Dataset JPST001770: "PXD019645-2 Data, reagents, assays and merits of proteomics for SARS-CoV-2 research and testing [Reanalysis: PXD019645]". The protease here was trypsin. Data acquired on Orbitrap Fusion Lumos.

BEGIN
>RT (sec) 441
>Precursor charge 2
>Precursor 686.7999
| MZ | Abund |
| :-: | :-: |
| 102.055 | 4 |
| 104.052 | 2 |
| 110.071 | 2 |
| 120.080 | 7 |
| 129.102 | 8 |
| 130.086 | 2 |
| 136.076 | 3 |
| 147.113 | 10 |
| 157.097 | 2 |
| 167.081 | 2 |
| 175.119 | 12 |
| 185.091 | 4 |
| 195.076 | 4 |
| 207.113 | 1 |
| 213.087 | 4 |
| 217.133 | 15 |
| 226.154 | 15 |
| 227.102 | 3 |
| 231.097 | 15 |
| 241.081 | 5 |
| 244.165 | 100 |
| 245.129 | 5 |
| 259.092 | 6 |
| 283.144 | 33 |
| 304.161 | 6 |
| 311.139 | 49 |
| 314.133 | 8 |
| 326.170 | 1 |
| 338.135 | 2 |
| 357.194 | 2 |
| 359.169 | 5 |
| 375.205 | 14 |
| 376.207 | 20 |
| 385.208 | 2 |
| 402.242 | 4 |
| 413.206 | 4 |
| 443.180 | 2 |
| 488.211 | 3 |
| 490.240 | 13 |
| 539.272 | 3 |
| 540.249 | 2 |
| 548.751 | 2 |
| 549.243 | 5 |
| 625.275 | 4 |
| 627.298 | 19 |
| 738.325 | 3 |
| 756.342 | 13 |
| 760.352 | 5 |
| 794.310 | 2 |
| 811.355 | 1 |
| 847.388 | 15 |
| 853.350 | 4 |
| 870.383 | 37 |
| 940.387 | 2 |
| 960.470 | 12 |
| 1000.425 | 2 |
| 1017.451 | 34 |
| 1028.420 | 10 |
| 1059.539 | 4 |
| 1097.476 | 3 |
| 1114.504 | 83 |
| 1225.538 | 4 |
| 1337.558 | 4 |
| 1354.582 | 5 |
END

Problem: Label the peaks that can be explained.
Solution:
102.055 a1
110.071 immonium H
120.080 immonium F
175.119 y1
217.133 int(PF-CO)
227.102 int(EP)
231.097 a2
241.081 b2-H2O
245.129 int(PF)
259.092 b2
304.161 y2
338.135 b3-H2O
359.169 int(PFN)
488.211 int(EPFN)
490.240 y3
548.751 y8-H2O(2+)
549.243 y8-NH3(2+)
625.275 int(PFNEH)
627.298 y4
738.325 y5-H2O
756.342 y5
811.355 int(PFNEHW)
853.350 y6-NH3
870.383 y6
1000.425 y7-NH3
1017.451 y7
1097.476 y8-NH3
1114.504 y8
1225.538 y9-H2O

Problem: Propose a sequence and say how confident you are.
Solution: {"EEPFNEHWER": "99%"}

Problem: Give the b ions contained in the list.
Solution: b2.